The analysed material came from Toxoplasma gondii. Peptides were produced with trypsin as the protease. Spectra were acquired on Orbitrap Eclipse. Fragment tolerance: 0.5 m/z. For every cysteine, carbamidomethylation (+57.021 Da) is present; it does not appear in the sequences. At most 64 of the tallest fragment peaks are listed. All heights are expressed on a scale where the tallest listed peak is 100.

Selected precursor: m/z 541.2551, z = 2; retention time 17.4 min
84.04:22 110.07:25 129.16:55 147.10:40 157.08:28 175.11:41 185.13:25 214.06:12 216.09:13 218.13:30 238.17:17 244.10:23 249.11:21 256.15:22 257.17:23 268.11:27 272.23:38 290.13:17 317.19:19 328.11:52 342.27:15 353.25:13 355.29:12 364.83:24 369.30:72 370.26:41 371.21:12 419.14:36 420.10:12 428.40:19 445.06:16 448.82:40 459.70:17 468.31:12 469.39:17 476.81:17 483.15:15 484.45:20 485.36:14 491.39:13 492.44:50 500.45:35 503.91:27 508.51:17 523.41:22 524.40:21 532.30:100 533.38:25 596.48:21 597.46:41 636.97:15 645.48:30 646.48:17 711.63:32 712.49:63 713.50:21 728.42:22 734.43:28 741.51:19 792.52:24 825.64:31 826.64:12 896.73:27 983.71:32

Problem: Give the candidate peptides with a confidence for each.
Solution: ECM(+15.99)LSQVAK
Estimated probability: 99%
Alternatives: none found

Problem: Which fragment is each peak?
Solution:
* 129.16 = y1-H2O
* 147.10 = y1
* 218.13 = y2
* 290.13 = b2
* 317.19 = y3
* 419.14 = b3-H2O
* 420.10 = b3-H2O M+1
* 476.81 = y8++
* 645.48 = y6
* 646.48 = y6 M+1
* 792.52 = y7

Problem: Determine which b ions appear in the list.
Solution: b2.

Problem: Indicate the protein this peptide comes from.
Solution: Uncharacterized protein (TGME49_263080, A0A125YLI0), residues 83 to 91.